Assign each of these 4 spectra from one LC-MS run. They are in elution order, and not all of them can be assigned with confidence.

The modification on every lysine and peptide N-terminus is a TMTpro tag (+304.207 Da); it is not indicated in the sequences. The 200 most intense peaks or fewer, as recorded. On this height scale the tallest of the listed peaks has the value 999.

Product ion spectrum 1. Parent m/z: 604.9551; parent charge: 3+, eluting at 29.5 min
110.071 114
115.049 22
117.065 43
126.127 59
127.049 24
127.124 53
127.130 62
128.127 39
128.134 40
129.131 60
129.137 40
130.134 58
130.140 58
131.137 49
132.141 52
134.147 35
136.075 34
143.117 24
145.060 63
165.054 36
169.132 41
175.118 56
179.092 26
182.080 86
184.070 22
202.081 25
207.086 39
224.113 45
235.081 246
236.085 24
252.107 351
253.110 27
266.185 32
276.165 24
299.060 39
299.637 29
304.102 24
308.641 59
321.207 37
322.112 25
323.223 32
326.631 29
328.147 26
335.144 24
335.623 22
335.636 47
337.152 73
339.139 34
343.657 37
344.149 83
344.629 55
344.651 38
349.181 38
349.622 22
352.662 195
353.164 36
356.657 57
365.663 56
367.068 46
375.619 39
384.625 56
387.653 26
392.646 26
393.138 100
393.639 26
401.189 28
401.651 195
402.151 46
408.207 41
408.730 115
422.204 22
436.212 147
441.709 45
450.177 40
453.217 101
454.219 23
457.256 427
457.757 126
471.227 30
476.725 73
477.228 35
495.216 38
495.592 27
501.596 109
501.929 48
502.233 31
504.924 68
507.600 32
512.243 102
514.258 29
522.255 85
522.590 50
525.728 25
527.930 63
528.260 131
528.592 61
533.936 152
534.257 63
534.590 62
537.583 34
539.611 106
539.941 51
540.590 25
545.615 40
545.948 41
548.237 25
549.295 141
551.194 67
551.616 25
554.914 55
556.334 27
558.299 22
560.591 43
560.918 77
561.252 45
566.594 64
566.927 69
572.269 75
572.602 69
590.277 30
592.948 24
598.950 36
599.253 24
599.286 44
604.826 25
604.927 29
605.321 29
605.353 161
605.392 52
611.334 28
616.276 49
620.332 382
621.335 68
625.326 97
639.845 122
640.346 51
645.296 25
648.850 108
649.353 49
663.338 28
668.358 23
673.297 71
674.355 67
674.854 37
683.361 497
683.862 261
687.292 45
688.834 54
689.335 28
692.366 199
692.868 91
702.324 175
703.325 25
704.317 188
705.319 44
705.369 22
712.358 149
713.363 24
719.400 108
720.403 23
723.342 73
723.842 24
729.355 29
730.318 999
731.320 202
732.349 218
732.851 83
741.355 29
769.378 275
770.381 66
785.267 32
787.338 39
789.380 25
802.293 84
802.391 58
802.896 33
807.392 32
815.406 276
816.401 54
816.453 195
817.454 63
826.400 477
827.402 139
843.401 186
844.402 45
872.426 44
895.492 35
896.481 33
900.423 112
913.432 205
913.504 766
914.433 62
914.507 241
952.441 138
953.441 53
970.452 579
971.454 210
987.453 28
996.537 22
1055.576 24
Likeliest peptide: not identified

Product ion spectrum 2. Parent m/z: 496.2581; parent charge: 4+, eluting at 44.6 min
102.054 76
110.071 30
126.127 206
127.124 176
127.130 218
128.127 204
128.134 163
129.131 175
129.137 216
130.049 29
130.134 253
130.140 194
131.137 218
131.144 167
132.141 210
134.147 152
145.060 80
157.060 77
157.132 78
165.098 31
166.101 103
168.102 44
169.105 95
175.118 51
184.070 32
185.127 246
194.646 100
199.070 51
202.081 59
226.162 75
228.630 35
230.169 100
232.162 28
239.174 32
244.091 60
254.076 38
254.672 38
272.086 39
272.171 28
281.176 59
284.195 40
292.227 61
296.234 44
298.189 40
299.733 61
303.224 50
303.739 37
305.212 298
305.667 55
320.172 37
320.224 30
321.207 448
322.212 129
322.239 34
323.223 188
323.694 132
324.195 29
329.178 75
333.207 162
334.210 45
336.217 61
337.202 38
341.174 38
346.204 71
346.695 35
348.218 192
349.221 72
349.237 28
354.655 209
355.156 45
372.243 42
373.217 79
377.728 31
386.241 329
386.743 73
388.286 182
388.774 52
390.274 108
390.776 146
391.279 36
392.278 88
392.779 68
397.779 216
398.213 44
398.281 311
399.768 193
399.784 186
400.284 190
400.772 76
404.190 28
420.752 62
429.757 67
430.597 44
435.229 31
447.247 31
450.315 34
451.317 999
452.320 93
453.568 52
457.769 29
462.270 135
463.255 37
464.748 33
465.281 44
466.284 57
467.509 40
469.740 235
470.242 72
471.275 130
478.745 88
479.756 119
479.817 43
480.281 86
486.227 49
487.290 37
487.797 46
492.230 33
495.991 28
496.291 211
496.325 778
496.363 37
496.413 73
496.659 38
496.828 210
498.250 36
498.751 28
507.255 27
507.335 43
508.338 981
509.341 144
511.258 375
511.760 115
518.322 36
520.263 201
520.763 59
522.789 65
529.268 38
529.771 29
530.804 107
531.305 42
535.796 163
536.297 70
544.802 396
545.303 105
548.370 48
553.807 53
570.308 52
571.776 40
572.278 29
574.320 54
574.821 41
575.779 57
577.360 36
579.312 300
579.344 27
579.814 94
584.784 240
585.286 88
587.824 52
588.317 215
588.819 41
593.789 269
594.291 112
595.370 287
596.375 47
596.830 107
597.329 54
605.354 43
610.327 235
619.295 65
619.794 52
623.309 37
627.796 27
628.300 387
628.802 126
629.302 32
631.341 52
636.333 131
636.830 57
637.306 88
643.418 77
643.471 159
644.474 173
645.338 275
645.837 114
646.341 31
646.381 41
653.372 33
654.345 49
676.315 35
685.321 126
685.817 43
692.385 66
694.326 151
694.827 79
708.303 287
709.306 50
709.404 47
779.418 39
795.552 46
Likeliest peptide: RLS(ph)QSTESNSGK, 80% or RLSQS(ph)TESNSGK, 10%
The doubt is over which residue is modified.
Ions assigned (best match): 451.317 = y1 +K; 226.162 = y1^2; 508.338 = y2 +G; 254.672 = y2^2; 595.370 = y3 +S; 298.189 = y3^2; 435.229 = b4^2; 478.745 = b5^2 +S; 529.268 = b6^2 +T; 593.789 = b7^2 +E; 637.306 = b8^2 +S; 694.326 = b9^2 +N; 577.360 = y3-18; 692.385 = y4-17; 346.204 = y4-18^2; 346.695 = y4-17^2; 779.418 = y5-17; 643.418 = b3-98; 386.241 = b4-98^2; 429.757 = b5-98^2; 469.740 = b5-18^2; 480.281 = b6-98^2; 520.263 = b6-18^2; 544.802 = b7-98^2; 584.784 = b7-18^2; 588.317 = b8-98^2; 628.300 = b8-18^2; 645.338 = b9-98^2; 685.321 = b9-18^2; 102.054 = imm(E); 305.212 = cleaved tag; 126.127 = tag reporter; 127.124 = tag reporter; 127.130 = tag reporter; 128.127 = tag reporter; 128.134 = tag reporter; 129.131 = tag reporter; 129.137 = tag reporter; 130.134 = tag reporter; 130.140 = tag reporter; 131.137 = tag reporter; 131.144 = tag reporter; 132.141 = tag reporter; 134.147 = tag reporter; 386.743 = b4-98^2 isotope; 452.320 = y1 isotope; 470.242 = b5-18^2 isotope; 509.341 = y2 isotope; 520.763 = b6-18^2 isotope; 529.771 = b6^2 isotope; 545.303 = b7-98^2 isotope; 585.286 = b7-18^2 isotope; 588.819 = b8-98^2 isotope; 594.291 = b7^2 isotope; 596.375 = y3 isotope; 628.802 = b8-18^2 isotope; 629.302 = b8-18^2 2nd isotope; 645.837 = b9-98^2 isotope; 646.341 = b9-98^2 2nd isotope; 685.817 = b9-18^2 isotope; 694.827 = b9^2 isotope

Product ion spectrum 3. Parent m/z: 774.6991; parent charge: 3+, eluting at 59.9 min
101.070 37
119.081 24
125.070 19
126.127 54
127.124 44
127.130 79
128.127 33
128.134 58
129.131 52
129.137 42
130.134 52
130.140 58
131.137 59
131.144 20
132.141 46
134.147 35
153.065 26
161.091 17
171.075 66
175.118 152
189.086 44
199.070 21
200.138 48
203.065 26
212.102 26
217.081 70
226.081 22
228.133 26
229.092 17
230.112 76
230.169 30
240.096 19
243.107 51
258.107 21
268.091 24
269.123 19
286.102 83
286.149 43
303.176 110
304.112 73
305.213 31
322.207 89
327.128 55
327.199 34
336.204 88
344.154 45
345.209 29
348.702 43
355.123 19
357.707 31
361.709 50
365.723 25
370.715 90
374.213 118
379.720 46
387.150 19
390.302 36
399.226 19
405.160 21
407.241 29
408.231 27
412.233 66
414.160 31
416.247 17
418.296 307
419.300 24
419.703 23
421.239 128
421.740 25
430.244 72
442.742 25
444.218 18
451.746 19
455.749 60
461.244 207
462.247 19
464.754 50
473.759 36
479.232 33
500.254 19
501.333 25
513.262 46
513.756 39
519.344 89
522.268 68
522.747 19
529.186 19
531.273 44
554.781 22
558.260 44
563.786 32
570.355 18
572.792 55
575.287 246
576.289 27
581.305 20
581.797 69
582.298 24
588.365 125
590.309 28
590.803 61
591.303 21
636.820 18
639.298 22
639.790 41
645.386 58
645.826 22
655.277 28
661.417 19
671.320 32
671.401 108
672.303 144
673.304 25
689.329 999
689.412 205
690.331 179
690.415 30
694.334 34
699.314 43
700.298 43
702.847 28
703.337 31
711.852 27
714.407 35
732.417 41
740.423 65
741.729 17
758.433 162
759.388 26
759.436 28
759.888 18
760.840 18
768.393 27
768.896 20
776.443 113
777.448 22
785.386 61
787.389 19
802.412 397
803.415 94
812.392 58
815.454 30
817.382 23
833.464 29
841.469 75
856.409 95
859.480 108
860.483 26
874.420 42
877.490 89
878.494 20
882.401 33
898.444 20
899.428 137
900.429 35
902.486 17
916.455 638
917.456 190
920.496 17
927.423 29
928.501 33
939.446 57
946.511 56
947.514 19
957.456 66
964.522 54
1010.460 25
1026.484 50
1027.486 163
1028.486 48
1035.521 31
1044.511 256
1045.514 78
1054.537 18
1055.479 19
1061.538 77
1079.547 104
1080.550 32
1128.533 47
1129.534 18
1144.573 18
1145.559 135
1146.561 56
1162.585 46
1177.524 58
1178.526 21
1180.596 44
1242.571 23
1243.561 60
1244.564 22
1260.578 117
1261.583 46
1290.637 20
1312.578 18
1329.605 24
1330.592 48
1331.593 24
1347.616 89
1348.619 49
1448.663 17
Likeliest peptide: LTS(ph)TSTSDTQNINNSAQR, 90% or LTST(ph)STSDTQNINNSAQR, 10%
The doubt is over which residue is modified.
Mods: phosphorylation on S3
Precursor error: -2.9 ppm
Order not shown by the fragments: S3-T4
Ions assigned (best match): 175.118 = y1 +R; 303.176 = y2 +Q; 374.213 = y3 +A; 461.244 = y4 +S; 575.287 = y5 +N; 689.329 = y6 +N; 802.412 = y7 +I; 916.455 = y8 +N; 1044.511 = y9 +Q; 1145.559 = y10 +T; 1260.578 = y11 +D; 1347.616 = y12 +S; 1448.663 = y13 +T; 418.296 = b1 +L; 519.344 = b2 +T; 787.389 = b4 +S(ph)T; 874.420 = b5 +S; 1177.524 = b8 +TSD; 286.149 = y2-17; 444.218 = y4-17; 558.260 = y5-17; 671.320 = y6-18; 672.303 = y6-17; 785.386 = y7-17; 898.444 = y8-18; 899.428 = y8-17; 1027.486 = y9-17; 513.756 = y9-18^2; 1128.533 = y10-17; 1242.571 = y11-18; 1243.561 = y11-17; 1329.605 = y12-18; 1330.592 = y12-17; 501.333 = b2-18; 588.365 = b3-98; 689.412 = b4-98; 776.443 = b5-98; 856.409 = b5-18; 877.490 = b6-98; 957.456 = b6-18; 964.522 = b7-98; 1079.547 = b8-98; 1180.596 = b9-98; 390.302 = a1; 759.388 = a4; 161.091 = int TS-28; 171.075 = int TS-18; 189.086 = int TS; 199.070 = int DT-18; 200.138 = int NI-28; 203.065 = int SD; 212.102 = int TQ-18; 217.081 = int DT; 228.133 = int NI; 229.092 = int NN; 230.112 = int TQ; 243.107 = int QN; 286.102 = int TSD-18; 304.112 = int TSD; 344.154 = int TQN; 405.160 = int TSDT; 101.070 = imm(Q); 305.213 = cleaved tag; 126.127 = tag reporter; 127.124 = tag reporter; 127.130 = tag reporter; 128.127 = tag reporter; 128.134 = tag reporter; 129.131 = tag reporter; 129.137 = tag reporter; 130.134 = tag reporter; 130.140 = tag reporter; 131.137 = tag reporter; 131.144 = tag reporter; 132.141 = tag reporter; 134.147 = tag reporter; 419.300 = b1 isotope; 462.247 = y4 isotope; 576.289 = y5 isotope; 673.304 = y6-17 isotope; 690.331 = y6 isotope; 690.415 = b4-98 isotope; 777.448 = b5-98 isotope; 803.415 = y7 isotope; 878.494 = b6-98 isotope; 900.429 = y8-17 isotope; 917.456 = y8 isotope; 1028.486 = y9-17 isotope; 1045.514 = y9 isotope; 1080.550 = b8-98 isotope; 1129.534 = y10-17 isotope; 1146.561 = y10 isotope; 1178.526 = b8 isotope; 1244.564 = y11-17 isotope; 1261.583 = y11 isotope; 1331.593 = y12-17 isotope; 1348.619 = y12 isotope

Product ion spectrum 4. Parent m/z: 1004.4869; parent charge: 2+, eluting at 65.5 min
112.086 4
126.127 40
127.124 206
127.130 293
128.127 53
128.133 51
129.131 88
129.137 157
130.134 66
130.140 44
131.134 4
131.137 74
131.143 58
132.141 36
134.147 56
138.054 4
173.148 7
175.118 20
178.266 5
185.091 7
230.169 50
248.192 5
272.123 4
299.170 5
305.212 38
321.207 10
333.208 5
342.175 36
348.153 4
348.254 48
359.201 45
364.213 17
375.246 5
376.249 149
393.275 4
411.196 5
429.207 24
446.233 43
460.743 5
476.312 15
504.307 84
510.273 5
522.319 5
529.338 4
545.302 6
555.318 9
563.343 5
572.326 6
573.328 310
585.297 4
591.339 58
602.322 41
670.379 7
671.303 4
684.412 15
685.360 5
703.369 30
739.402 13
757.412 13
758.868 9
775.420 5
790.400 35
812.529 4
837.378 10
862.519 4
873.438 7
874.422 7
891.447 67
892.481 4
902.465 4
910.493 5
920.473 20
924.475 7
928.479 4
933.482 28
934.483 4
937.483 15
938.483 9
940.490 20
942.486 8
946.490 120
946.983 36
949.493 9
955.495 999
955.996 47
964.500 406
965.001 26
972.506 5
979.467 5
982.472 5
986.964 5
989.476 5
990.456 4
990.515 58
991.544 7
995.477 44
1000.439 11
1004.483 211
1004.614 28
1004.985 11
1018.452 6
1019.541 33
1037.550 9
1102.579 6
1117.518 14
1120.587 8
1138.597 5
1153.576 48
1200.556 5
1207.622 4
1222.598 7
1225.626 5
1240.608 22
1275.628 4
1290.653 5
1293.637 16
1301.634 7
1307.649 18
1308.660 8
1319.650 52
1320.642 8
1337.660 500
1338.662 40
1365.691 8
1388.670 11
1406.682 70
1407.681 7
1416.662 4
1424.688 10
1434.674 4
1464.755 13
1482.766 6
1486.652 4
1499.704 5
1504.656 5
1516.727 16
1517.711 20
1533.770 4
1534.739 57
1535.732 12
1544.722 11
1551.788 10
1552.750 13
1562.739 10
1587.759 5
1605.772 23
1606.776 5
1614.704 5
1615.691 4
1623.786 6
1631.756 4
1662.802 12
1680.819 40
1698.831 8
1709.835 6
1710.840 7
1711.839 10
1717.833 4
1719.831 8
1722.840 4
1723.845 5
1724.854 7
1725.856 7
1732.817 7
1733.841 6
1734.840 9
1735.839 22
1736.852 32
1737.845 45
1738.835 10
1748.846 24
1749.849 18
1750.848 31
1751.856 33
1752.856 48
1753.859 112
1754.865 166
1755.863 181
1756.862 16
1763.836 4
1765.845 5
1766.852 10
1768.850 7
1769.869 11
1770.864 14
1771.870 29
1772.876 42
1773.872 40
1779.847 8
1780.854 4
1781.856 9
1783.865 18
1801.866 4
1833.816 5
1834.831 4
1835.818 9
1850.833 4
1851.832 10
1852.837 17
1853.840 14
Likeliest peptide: AQS(ph)PSYVTSTGVSPSR, 99%
Mods: phosphorylation on S3
Precursor error: -2.1 ppm
Order not shown by the fragments: P14-S15
Ions assigned: 175.118 = y1 +R; 359.201 = y3 +PS; 446.233 = y4 +S; 545.302 = y5 +V; 602.322 = y6 +G; 703.369 = y7 +T; 790.400 = y8 +S; 891.447 = y9 +T; 990.515 = y10 +V; 1153.576 = y11 +Y; 1240.608 = y12 +S; 1337.660 = y13 +P; 1504.656 = y14 +S(ph); 376.249 = b1 +A; 504.307 = b2 +Q; 671.303 = b3 +S(ph); 1018.452 = b6 +PSY; 1117.518 = b7 +V; 1562.739 = b12; 342.175 = y3-17; 429.207 = y4-17; 585.297 = y6-17; 685.360 = y7-18; 873.438 = y9-18; 874.422 = y9-17; 972.506 = y10-18; 1222.598 = y12-18; 1319.650 = y13-18; 1406.682 = y14-98; 1486.652 = y14-18; 1534.739 = y15-98; 1614.704 = y15-18; 573.328 = b3-98; 670.379 = b4-98; 757.412 = b5-98; 837.378 = b5-18; 920.473 = b6-98; 1000.439 = b6-18; 1019.541 = b7-98; 1120.587 = b8-98; 1200.556 = b8-18; 1207.622 = b9-98; 1365.691 = b11-98; 1464.755 = b12-98; 1544.722 = b12-18; 1551.788 = b13-98; 1631.756 = b13-18; 348.254 = a1; 476.312 = a2; 990.456 = a6; 955.495 = precursor-98^2; 995.477 = precursor-18^2; 1004.483 = precursor^2; 185.091 = int PS; 272.123 = int SPS; 348.153 = int PSY; 112.086 = imm(R-17); 305.212 = cleaved tag; 126.127 = tag reporter; 127.124 = tag reporter; 127.130 = tag reporter; 128.127 = tag reporter; 128.133 = tag reporter; 129.131 = tag reporter; 129.137 = tag reporter; 130.134 = tag reporter; 130.140 = tag reporter; 131.134 = tag reporter; 131.137 = tag reporter; 131.143 = tag reporter; 132.141 = tag reporter; 134.147 = tag reporter; 955.996 = precursor-98^2 isotope; 1004.985 = precursor^2 isotope; 1320.642 = y13-18 isotope; 1338.662 = y13 isotope; 1407.681 = y14-98 isotope; 1535.732 = y15-98 isotope

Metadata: Sample conditions: fraction: 5. The enzyme used for digestion was trypsin. These are HCD spectra.